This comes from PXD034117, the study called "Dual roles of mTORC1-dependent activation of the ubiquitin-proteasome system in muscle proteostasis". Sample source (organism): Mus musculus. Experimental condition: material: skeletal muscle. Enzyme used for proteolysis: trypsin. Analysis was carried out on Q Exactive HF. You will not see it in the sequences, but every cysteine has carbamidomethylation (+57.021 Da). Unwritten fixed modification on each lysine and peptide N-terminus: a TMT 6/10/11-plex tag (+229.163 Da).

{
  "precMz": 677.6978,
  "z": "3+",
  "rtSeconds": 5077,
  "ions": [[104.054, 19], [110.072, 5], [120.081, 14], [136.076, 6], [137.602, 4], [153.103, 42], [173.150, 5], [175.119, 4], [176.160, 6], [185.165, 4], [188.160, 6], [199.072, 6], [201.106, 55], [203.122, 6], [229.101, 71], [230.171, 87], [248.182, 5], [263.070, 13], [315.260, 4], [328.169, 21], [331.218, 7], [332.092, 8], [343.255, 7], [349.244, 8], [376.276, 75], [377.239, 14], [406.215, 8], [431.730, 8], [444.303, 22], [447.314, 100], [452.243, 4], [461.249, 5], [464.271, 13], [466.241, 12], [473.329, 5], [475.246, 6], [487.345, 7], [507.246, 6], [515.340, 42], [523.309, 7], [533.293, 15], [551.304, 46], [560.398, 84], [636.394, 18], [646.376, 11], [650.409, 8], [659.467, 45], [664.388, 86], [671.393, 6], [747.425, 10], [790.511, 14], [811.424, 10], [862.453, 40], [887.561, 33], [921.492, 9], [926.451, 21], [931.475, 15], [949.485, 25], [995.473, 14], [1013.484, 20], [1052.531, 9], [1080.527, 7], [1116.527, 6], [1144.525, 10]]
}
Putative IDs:
1. FSSLM(ox)DSMPMVLAK (near certain)
Formula: C84[13C]8H153N17[15N]2O25S3
Theoretical neutral mass: 2030.0656 Da
Precursor mass error: +2.9 ppm
Explained intensity: 77%
Bond coverage: 13 of 13
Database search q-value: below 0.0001
Protein match: Nebulin (Neb, A0A571BF58)
Protein's organism: Mus musculus
Precursor neutral mass: 2030.072 Da
Assignments:
- immonium M, 104.054
- immonium F, 120.081
- int(MP-CO), 201.106
- int(MP), 229.101
- tag ion, 230.171
- int(M(ox)D), 263.070
- int(PMV), 328.169
- a1+, 349.244
- y1+, 376.276
- b1+, 377.239
- y2+, 447.314
- b2+, 464.271
- a3+, 523.309
- b3-H2O+, 533.293
- b3+, 551.304
- y3+, 560.398
- a4+, 636.394
- b4-H2O+, 646.376
- y4+, 659.467
- b4+, 664.388
- b5-CH4SO+, 747.425
- y5+, 790.511
- b5+, 811.424
- b6-CH4SO+, 862.453
- y6+, 887.561
- b6+, 926.451
- b7-CH4SO+, 949.485
- b7-H2O+, 995.473
- b7+, 1013.484
- b8-CH4SO+, 1080.527
- a8+, 1116.527
- b8+, 1144.525